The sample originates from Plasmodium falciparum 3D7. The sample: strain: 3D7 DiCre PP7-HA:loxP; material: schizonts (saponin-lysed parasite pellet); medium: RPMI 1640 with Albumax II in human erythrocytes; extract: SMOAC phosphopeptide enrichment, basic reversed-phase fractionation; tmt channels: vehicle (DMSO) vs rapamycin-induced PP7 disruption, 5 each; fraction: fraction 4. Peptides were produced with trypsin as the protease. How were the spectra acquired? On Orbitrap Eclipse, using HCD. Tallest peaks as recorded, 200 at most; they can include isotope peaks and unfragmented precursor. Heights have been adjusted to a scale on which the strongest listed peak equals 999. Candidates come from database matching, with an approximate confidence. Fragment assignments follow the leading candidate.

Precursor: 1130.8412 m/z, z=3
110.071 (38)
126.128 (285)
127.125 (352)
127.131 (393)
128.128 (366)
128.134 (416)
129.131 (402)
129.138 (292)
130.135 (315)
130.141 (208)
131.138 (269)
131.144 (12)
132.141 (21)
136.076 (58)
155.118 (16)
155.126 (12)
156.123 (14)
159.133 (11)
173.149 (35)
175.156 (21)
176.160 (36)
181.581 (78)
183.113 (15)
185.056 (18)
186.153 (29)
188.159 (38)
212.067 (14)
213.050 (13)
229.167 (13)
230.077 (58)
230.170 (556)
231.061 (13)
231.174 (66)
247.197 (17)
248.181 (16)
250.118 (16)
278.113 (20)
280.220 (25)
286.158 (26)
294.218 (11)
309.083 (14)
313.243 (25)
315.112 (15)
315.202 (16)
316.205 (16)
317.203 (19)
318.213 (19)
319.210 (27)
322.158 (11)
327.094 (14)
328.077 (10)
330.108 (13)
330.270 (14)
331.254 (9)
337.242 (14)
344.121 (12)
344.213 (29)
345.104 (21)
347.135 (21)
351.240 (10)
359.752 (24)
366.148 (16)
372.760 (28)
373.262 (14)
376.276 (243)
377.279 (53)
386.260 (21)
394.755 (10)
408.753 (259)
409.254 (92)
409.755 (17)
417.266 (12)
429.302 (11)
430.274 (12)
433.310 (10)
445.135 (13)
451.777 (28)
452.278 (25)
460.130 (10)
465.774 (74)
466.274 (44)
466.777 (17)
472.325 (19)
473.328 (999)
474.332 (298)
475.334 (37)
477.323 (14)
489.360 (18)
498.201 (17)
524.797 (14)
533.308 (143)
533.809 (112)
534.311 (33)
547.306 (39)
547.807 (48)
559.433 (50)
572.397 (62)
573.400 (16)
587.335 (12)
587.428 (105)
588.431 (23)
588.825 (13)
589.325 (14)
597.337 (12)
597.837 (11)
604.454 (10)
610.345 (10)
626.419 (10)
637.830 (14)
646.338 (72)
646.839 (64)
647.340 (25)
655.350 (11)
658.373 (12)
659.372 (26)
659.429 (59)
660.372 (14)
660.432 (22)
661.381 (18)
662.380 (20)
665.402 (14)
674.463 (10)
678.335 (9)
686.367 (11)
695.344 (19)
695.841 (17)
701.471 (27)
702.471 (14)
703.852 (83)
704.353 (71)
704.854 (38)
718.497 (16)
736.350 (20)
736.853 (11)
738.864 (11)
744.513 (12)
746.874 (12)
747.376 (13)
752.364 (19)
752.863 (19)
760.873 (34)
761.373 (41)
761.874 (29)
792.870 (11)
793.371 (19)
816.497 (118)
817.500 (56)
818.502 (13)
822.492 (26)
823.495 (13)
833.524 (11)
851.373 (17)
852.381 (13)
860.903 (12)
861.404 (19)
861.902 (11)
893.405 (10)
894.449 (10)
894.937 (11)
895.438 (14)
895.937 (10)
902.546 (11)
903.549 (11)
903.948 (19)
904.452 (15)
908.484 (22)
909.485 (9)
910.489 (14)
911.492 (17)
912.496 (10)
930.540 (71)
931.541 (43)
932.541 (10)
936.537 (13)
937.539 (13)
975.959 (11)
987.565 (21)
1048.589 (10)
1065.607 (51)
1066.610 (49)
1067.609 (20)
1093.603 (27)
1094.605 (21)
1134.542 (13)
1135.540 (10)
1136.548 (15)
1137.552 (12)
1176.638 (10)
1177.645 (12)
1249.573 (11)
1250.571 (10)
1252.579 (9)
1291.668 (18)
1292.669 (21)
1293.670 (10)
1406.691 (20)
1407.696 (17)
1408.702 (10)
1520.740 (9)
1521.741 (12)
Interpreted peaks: [(126.128, "reporter ion"), (127.125, "reporter ion"), (127.131, "reporter ion"), (128.128, "reporter ion"), (128.134, "reporter ion"), (129.131, "reporter ion"), (129.138, "reporter ion"), (130.135, "reporter ion"), (130.141, "reporter ion"), (131.138, "reporter ion"), (131.144, "reporter ion"), (132.141, "reporter ion 13C"), (136.076, "immonium Y"), (230.077, "ND internal"), (230.170, "cleaved tag"), (231.061, "DD internal"), (231.174, "cleaved tag 13C"), (250.118, "NY-CO internal"), (278.113, "NY internal"), (294.218, "b1 2+"), (344.121, "NDN internal"), (345.104, "DDN internal"), (351.240, "b2 2+"), (376.276, "y1"), (377.279, "y1 13C"), (408.753, "b3 2+"), (409.254, "b3 2+ 13C"), (409.755, "b3 2+ 13C2"), (460.130, "DDND internal"), (465.774, "b4 2+"), (466.274, "b4 2+ 13C"), (466.777, "b4 2+ 13C2"), (473.328, "y2"), (474.332, "y2 13C"), (475.334, "y2 13C2"), (547.306, "b5 2+"), (547.807, "b5 2+ 13C"), (559.433, "a1"), (572.397, "y3"), (573.400, "y3 13C"), (587.428, "b1"), (588.431, "b1 13C"), (659.429, "y4"), (660.432, "y4 13C"), (701.471, "b2"), (702.471, "b2 13C"), (816.497, "b3"), (817.500, "b3 13C"), (818.502, "b3 13C2"), (822.492, "y5"), (823.495, "y5 13C"), (902.546, "a4"), (903.549, "a4 13C"), (930.540, "b4"), (931.541, "b4 13C"), (932.541, "b4 13C2"), (936.537, "y6"), (937.539, "y6 13C"), (1065.607, "a5"), (1066.610, "a5 13C"), (1067.609, "a5 13C2"), (1093.603, "b5"), (1094.605, "b5 13C")]
Sequence: [+229.1629]-K[+229.1629]NDNYMDDNM[+15.9949]S[+79.9663]IDDNDNYSVPK[+229.1629] [low, 50%] / [+229.1629]-K[+229.1629]NDNYM[+15.9949]DDNMS[+79.9663]IDDNDNYSVPK[+229.1629] [low, 50%]
Localization is not certain.
Measured neutral mass: 3389.502 Da